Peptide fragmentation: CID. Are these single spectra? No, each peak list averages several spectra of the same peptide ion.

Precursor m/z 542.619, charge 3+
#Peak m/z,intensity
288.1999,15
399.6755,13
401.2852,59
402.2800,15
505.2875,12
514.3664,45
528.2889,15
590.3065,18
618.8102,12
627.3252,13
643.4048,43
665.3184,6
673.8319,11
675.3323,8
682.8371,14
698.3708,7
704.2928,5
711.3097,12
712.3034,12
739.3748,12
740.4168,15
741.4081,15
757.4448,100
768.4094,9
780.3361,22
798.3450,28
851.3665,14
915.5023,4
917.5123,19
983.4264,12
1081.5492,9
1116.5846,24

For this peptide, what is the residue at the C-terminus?
R (arginine).

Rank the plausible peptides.
MLQHSNSANELLLR, 0.99

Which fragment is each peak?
{"288.1999": "y2", "401.2852": "y3", "514.3664": "y4", "643.4048": "y5", "757.4448": "y6", "915.5023": "y8", "1116.5846": "y10", "627.3252": "y11^2", "711.3097": "b6", "798.3450": "b7", "399.6755": "b7^2", "983.4264": "b9", "740.4168": "y6-17", "618.8102": "y11-17^2", "682.8371": "y12-17^2", "739.3748": "y13-17^2", "780.3361": "b7-18", "851.3665": "b8-18"}

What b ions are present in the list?
b6, b7 and b9.

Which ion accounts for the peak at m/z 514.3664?
m/z 514.3664 is due to y4, that is, the last 4 residues (LLLR), charge 1+.

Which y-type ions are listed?
y2, y3, y4, y5, y6, y8, y10 and y11.